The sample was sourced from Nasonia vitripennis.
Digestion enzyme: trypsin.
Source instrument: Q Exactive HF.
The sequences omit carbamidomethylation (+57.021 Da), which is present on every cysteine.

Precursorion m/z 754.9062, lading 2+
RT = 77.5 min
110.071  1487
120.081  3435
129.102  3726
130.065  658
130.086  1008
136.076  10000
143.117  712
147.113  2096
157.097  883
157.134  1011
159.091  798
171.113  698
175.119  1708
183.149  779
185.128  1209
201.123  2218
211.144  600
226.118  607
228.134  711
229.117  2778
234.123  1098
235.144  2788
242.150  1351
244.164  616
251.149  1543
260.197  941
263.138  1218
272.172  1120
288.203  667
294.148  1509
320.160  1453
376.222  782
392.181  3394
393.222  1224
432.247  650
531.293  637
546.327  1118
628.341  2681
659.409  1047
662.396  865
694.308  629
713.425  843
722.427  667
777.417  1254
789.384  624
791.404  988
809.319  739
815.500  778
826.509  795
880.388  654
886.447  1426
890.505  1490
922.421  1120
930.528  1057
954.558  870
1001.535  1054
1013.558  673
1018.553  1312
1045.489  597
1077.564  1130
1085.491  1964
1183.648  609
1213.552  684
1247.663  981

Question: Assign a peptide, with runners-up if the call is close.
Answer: IDYVQLDGLVVM[Oxidation]K - near certain

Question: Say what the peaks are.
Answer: 129.102 y1-H2O, 130.086 y1-NH3, 136.076 imm Y, 147.113 y1, 201.123 a2, 229.117 b2, 294.148 y2, 392.181 b3, 393.222 y3, 662.396 y6, 777.417 y7, 886.447 b8-H2O, 890.505 y8, 954.558 y9-CH4SO, 1001.535 y9-NH3, 1018.553 y9

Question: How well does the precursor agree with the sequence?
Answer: Taking 754.9051 as the calculated m/z, the error equals +1.5 ppm.